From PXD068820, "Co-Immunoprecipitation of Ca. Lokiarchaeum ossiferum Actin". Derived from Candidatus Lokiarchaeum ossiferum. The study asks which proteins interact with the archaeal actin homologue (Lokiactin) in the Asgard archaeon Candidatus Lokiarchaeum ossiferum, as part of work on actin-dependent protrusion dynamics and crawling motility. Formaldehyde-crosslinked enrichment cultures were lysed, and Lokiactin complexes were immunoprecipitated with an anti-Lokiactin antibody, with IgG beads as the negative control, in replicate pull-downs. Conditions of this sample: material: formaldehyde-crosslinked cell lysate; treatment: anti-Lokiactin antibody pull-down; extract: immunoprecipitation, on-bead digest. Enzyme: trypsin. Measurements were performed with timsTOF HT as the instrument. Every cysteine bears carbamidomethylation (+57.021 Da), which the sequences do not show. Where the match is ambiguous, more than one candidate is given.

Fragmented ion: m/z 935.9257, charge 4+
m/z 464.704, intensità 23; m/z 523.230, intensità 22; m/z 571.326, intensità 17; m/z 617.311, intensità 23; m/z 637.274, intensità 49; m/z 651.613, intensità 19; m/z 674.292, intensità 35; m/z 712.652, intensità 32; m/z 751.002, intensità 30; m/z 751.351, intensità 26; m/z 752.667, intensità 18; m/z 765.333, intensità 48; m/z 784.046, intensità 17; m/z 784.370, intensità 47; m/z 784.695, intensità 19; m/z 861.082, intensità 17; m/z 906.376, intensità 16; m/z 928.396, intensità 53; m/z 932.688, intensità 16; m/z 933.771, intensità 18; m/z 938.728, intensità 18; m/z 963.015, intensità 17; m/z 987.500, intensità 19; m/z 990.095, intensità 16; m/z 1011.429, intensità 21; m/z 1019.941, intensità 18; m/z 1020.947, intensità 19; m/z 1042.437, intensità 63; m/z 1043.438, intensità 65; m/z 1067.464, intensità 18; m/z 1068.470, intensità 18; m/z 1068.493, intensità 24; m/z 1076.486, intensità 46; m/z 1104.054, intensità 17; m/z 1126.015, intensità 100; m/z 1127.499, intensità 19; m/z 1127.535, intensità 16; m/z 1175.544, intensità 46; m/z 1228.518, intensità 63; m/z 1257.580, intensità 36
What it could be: no peptide assigned
Precursor neutral mass: 3739.674 Da